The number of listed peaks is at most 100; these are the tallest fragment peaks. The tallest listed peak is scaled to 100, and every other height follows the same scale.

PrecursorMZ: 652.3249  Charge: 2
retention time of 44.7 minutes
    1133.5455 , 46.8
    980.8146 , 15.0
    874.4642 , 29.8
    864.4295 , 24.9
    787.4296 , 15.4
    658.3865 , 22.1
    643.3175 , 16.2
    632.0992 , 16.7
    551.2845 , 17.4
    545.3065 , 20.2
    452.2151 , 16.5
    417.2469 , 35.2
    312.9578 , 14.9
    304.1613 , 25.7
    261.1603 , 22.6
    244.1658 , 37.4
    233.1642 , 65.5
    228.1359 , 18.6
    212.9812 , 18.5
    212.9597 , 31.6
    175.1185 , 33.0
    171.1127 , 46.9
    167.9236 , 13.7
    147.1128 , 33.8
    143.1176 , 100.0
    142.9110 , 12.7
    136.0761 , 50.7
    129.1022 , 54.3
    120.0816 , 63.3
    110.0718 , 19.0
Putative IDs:
1) GLGSDSELQIER: 99%
Elemental formula: C53H90N16O22; Calculated mass: 1302.6416 Da; Precursor mass error: -4.8 ppm; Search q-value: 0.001; Protein: Peptidyl-prolyl cis-trans isomerase FKBP9 (FKBP9, Q2KJC8); Position in protein: 33-44; Order taken from the database: G1-L2, S4-D5
Fragment matches: a_2 = 143.1176; b_2 = 171.1127; y_1 = 175.1185; b_3 = 228.1359; y_2 = 304.1613; y_3 = 417.2469; y_4 = 545.3065; precursor-H2O 2+ = 643.3175; y_5 = 658.3865; y_6 = 787.4296; y_7 = 874.4642; y_10 = 1133.5455

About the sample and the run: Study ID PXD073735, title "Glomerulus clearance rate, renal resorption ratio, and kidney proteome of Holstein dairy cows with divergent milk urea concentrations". Sample organism: Bos taurus. Sample conditions: strain: German Holstein; material: kidney cortex and medulla; medium: total mixed ration, 15% crude protein. Enzymatic digestion was performed using trypsin. Source instrument: Q Exactive HF.